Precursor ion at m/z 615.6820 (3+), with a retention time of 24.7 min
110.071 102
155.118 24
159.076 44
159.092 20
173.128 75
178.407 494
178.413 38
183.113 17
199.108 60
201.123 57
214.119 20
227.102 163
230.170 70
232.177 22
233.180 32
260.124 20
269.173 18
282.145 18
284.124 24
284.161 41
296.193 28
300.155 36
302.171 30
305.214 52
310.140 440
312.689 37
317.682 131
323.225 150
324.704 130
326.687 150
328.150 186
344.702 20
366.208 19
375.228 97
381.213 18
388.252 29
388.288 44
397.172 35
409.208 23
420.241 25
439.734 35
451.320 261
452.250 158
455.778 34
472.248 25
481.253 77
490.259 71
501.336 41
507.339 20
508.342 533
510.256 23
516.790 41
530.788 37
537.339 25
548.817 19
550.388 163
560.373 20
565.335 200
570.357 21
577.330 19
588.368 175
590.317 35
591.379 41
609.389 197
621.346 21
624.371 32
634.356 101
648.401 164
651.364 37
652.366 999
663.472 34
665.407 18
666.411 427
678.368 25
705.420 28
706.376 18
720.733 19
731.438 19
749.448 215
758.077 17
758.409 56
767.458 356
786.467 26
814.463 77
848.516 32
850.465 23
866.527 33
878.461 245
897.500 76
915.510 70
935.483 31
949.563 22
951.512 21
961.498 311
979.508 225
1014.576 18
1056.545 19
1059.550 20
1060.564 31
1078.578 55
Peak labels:
159.08: internal TG
173.13: internal IS-CO
183.11: internal IS-H2O
199.11: internal PE-CO
201.12: internal IS
227.10: internal PE
260.12: internal TGT
284.16: internal TVT-H2O
296.19: y3-H2O++
302.17: internal TVT
305.21: cleaved tag
310.14: internal PET-H2O
324.70: y4-H2O++
328.15: internal PET
375.23: y5-H2O++
451.32: y1
452.25: b1
501.34: b2-CH4SO
508.34: y2
537.34: a2
548.82: y8++
565.34: b2
588.37: b3-CH4SO
591.38: y3-H2O
609.39: y3
624.37: a3
634.36: b3-H2O
648.40: y4-H2O
652.37: b3
666.41: y4
749.45: y5-H2O
767.46: y5
814.46: b5-CH4SO
848.52: y6-H2O
850.47: a5
866.53: y6
878.46: b5
915.51: b6-CH4SO
949.56: y7-H2O
951.51: a6
961.50: b6-H2O
979.51: b6
1014.58: b7-CH4SO
1060.56: b7-H2O
1078.58: b7
Proposed peptide: (+304.21)-M(+15.99)ISPETVTGTGK(+304.21) (prob. 99%)
Mods: a TMTpro tag on the N-terminus, oxidation on M1 and a TMTpro tag on K12
Monoisotopic mass: 1844.0210 Da
Mass error: +1.7 ppm
Share of listed intensity explained: 71%
Backbone bonds with an ion: 11 of 11
Protein: Microtubule-associated protein 4 (MAP4, P27816)
Location: 622-633
Neutral mass: 1844.024 Da
Order not shown by the fragments: none

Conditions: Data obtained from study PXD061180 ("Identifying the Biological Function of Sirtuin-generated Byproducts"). Sample species: Homo sapiens. Proteolysis: trypsin. Peptides were fragmented with HCD and the spectra were recorded on Orbitrap Fusion Lumos.